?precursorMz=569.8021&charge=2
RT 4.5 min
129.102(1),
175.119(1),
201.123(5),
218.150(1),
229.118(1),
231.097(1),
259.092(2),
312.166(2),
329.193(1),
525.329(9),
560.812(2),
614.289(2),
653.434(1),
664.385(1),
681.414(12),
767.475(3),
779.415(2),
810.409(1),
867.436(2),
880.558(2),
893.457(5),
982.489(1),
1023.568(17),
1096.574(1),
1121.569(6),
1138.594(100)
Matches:
* DLNDRPVGPR | 0.99
Elemental formula: C47H79N17O16
Calculated monoisotopic mass: 1137.5891 Da
Precursor error: +0.5 ppm
Explained intensity: 83%
Cleavages seen: 7 of 9
Measured neutral mass: 1137.590 Da
Residues the ladder does not order: N3-D4, P6-V7
Peaks accounted for: y1 (175.12) | a2 (201.12) | b2 (229.12) | y3-NH3 (312.17) | y3 (329.19) | b5 (614.29) | y6-NH3 (664.39) | y6 (681.41) | y7-NH3 (779.42) | b7 (810.41) | b8 (867.44) | y8-NH3 (893.46) | y9 (1023.57) | p (1138.59)

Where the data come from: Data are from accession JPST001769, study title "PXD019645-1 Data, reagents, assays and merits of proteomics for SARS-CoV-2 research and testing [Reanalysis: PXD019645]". Protein digestion was performed with trypsin. Tandem mass spectra were obtained on Orbitrap Fusion Lumos.